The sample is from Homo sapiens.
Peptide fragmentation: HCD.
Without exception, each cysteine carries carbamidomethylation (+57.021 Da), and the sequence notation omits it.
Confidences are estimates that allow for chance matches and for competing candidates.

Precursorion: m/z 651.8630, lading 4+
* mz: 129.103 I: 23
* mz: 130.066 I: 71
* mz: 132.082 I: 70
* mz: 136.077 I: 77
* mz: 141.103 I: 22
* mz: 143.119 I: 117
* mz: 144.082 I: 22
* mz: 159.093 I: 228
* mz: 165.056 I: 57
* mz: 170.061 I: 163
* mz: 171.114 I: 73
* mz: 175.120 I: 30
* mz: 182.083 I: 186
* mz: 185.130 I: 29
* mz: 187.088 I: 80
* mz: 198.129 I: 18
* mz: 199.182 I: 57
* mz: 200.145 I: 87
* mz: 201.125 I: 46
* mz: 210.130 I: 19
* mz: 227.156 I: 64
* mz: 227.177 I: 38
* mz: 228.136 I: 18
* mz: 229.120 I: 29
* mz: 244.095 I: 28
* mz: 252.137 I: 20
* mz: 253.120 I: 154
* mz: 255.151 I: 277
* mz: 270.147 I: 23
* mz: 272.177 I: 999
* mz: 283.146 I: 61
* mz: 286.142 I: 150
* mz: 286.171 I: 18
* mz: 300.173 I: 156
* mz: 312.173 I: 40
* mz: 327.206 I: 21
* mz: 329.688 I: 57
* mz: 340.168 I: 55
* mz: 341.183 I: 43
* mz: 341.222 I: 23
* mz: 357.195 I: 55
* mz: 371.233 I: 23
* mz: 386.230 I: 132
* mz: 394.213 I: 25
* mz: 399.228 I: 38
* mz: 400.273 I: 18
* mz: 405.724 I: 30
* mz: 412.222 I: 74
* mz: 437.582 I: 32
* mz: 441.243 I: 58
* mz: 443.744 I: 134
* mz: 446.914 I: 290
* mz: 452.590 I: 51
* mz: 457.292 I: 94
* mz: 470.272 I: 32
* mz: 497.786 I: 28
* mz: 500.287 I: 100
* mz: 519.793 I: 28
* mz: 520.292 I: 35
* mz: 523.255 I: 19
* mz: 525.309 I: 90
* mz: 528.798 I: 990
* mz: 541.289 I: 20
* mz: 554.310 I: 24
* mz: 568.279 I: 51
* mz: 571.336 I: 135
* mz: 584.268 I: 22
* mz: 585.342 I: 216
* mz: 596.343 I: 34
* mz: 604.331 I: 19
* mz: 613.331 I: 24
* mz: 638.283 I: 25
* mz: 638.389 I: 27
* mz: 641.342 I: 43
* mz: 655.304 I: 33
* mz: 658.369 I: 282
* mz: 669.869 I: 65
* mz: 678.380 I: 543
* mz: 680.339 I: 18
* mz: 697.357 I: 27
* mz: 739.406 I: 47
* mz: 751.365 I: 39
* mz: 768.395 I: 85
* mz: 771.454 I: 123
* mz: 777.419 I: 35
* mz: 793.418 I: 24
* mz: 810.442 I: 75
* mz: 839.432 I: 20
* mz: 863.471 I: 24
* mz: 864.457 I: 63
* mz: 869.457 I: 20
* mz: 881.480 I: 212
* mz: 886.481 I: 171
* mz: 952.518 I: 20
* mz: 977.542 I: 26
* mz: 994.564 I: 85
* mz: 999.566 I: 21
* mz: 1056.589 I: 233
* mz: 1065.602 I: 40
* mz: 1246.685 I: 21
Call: (+42.01)-QVNPERKNLKWIGLDLSNGKPR [90%]
Theoretical neutral mass: 2603.4296 Da
Share of listed intensity explained: 62%
Source protein: T-complex protein 1 subunit alpha (TCP1, P17987)
Fragment annotation: 143.119 [internal IG-CO], 159.093 [immonium W], 171.114 [internal IG], 175.120 [y1], 201.125 [internal LS], 228.136 [internal NL], 229.120 [internal LD], 252.137 [b2-H2O], 253.120 [b2-NH3], 270.147 [b2], 272.177 [y2], 286.142 [internal GLD], 286.171 [y5^2], 300.173 [internal WI], 329.688 [y6^2], 357.195 [internal WIG], 386.230 [y7^2], 399.228 [internal IGLD], 400.273 [y3], 443.744 [y8^2], 452.590 [y12^3], 457.292 [y4], 500.287 [y9^2], 519.793 [y10-H2O^2], 520.292 [y10-H2O^2+i], 528.798 [y10^2], 554.310 [y5-NH3], 571.336 [y5], 585.342 [y11^2], 641.342 [y6-NH3], 658.369 [y6], 669.869 [y12-NH3^2], 678.380 [y12^2], 771.454 [y7], 869.457 [y8-NH3], 886.481 [y8], 999.566 [y9], 1056.589 [y10]